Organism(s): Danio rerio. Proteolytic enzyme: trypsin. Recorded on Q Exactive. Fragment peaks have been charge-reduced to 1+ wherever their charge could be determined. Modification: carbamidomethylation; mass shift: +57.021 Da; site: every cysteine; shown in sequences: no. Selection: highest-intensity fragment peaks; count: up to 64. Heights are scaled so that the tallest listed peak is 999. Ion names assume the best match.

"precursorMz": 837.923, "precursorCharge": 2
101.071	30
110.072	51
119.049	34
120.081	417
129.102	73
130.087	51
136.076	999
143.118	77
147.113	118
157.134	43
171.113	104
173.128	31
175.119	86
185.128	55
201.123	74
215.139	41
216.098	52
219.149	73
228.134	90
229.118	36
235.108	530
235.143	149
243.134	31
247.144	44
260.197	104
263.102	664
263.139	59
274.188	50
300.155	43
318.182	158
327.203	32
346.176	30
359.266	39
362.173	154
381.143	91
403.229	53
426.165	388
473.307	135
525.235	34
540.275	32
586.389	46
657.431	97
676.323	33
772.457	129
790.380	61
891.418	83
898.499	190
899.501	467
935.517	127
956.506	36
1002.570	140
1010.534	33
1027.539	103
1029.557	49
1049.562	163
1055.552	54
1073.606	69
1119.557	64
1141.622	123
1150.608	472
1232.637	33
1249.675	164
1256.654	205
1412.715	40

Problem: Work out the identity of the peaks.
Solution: F immonium = 120.081, y(1)-H2O = 129.102, y(1)-NH3 = 130.087, Y immonium = 136.076, y(1) = 147.113, int AL-CO = 157.134, int VT-CO = 173.128, int AL = 185.128, int VT = 201.123, int TN = 216.098, int LN = 228.134, a(2) = 235.108, int YV-CO = 235.143, y(2) = 260.197, b(2) = 263.102, int YV = 263.139, int DAL = 300.155, int LNV = 327.203, y(3) = 359.266, b(3) = 426.165, y(4) = 473.307, b(4) = 525.235, y(5) = 586.389, y(6) = 657.431, y(7) = 772.457, y(8) = 935.517, y(9) = 1049.562, y(10) = 1150.608, y(11)-NH3 = 1232.637, y(11) = 1249.675

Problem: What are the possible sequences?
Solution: DFYVTNYDALNVLK
Confidence in the match: almost certain

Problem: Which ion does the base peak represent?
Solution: m/z 136.076 = Y immonium; the immonium ion of tyrosine.